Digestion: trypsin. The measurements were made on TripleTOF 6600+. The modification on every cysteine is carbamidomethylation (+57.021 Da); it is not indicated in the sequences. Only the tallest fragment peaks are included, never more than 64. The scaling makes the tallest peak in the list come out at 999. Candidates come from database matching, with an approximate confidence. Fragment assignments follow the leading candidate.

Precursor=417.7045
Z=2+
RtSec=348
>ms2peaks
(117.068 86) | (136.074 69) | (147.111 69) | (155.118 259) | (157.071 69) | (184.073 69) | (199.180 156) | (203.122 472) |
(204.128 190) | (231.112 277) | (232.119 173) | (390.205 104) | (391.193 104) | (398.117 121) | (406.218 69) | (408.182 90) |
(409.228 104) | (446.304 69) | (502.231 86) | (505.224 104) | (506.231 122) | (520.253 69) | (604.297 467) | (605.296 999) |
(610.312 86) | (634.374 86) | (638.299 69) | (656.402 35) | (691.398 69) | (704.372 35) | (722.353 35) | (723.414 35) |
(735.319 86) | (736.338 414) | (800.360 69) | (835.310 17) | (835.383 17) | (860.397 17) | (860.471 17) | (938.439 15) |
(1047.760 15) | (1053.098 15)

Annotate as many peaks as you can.
y1 (147.111), a2 (203.122), b2 (231.112), y4 (390.205), y5 (505.224), y6 (604.297)

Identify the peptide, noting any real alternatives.
VMVDDAGK
Confidence: 95%
Other candidates: none found

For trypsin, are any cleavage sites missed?
No missed sites.

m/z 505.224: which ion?
That peak, m/z 505.224, is y5: the last 5 residues (DDAGK), charge 1+.